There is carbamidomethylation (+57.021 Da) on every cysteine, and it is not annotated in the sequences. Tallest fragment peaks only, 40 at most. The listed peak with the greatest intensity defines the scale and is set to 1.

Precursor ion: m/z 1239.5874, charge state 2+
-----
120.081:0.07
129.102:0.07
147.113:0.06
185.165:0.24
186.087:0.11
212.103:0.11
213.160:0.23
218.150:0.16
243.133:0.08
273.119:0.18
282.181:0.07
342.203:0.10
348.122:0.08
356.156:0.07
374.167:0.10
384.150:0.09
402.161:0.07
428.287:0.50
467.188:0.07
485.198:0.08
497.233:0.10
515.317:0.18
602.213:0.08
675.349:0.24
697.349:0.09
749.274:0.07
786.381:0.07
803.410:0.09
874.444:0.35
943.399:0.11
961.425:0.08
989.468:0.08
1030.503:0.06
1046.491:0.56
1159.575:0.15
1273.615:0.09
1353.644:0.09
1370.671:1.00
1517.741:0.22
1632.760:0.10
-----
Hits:
#1 VLESGQTMDFPNIGDAQCSPLAK (confident, 99%)
Calculated monoisotopic mass: 2477.1567 Da
Intensity explained: 90%
Cleavages seen: 16 of 22
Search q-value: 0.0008
Protein match: NFU1 iron-sulfur cluster scaffold homolog, mitochondrial (LOC126910678, A0A2H1W6S2)
Protein's organism: Spodoptera frugiperda
Measured neutral mass: 2477.160 Da
Order taken from the database: V1-L2, S4-M8, P20-L21
Fragment assignments:
Imm-F: 120.081
y1-H2O: 129.102
y1: 147.113
a2: 185.165
int. GQ: 186.087
int. PN: 212.103
b2: 213.160
y2: 218.150
int. LE: 243.133
int. SGQ: 273.119
int. PLA: 282.181
b3: 342.203
int. TMD: 348.122
int. SGQT: 374.167
int. ESGQ: 402.161
y4: 428.287
int. PNIGD: 497.233
y5: 515.317
y6: 675.349
b7-H2O: 697.349
y7-NH3: 786.381
y7: 803.410
y8: 874.444
b9: 961.425
y9: 989.468
y10: 1046.491
y11: 1159.575
y12: 1273.615
y13-NH3: 1353.644
y13: 1370.671
y14: 1517.741
y15: 1632.760

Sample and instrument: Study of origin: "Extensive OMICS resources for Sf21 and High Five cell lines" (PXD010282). Organisms in this study: Spodoptera frugiperda and Trichoplusia ni. The sample: strain: Sf21; material: cells; extract: tryptic peptides, high pH reversed-phase prefractionated; method: MaxQuant Andromeda peak list, HCD FTMS. Proteolytic enzyme: trypsin. Note that fragments of known charge are reported as if singly charged.